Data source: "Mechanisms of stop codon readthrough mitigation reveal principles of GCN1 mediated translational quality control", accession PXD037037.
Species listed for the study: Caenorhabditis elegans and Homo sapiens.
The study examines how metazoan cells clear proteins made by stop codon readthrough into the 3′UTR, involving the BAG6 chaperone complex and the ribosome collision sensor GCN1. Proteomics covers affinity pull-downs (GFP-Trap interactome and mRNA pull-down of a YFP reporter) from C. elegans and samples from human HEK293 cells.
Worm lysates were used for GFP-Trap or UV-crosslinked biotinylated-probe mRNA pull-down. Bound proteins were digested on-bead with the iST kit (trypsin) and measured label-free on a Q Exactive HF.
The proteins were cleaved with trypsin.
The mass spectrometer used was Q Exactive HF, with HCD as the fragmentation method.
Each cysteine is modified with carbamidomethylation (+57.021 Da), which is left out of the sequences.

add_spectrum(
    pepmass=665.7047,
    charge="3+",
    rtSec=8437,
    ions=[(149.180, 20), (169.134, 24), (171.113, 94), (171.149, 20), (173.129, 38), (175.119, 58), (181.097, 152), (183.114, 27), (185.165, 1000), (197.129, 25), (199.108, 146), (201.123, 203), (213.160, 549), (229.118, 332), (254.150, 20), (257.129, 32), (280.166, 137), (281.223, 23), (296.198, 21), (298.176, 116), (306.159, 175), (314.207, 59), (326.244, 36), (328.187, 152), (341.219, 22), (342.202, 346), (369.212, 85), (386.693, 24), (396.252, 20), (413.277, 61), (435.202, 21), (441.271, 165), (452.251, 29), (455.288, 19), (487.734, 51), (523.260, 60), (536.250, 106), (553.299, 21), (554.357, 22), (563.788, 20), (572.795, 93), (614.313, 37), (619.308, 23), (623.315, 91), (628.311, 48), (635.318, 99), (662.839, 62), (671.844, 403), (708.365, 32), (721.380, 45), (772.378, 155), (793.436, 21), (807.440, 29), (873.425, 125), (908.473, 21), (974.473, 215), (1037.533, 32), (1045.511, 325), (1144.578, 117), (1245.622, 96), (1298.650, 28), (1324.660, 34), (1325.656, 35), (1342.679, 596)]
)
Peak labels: y1 = 175.119; y2 = 306.159; y3 = 435.202; y4 = 536.250; y5 = 635.318; y6 = 772.378; y6^2+ = 386.693; y7 = 873.425; y8 = 974.473; y9 = 1045.511; y9^2+ = 523.260; y10 = 1144.578; y10^2+ = 572.795; y11 = 1245.622; y11^2+ = 623.315; y12 = 1342.679; y12^2+ = 671.844; y13^2+ = 721.380; b2 = 213.160; b3 = 326.244; b4 = 441.271; b5 = 554.357; y10-18^2+ = 563.788; y11-18^2+ = 614.313; y12-18 = 1324.660; y12-17 = 1325.656; y12-18^2+ = 662.839; a2 = 185.165; a4 = 413.277; int(VP-28) = 169.134; int(VA) = 171.113; int(TV-28) = 173.129; int(PT-18) = 181.097; int(TV-18) = 183.114; int(VP) = 197.129; int(PT) = 199.108; int(TV) = 201.123; int(LD) = 229.118; int(VPT-18) = 280.166; int(VPT) = 298.176; int(VLD) = 328.187; int(LDI) = 342.202; int(PTVA) = 369.212
Best candidate: LVLDIVPTVATTHVTEMR - very high
Modifications: none | Molecular formula: C88H151N23O27S | Monoisotopic mass: 1994.0870 Da | Precursor mass error: +2.6 ppm | Matched intensity: 92% | Cleavages seen: 16 of 17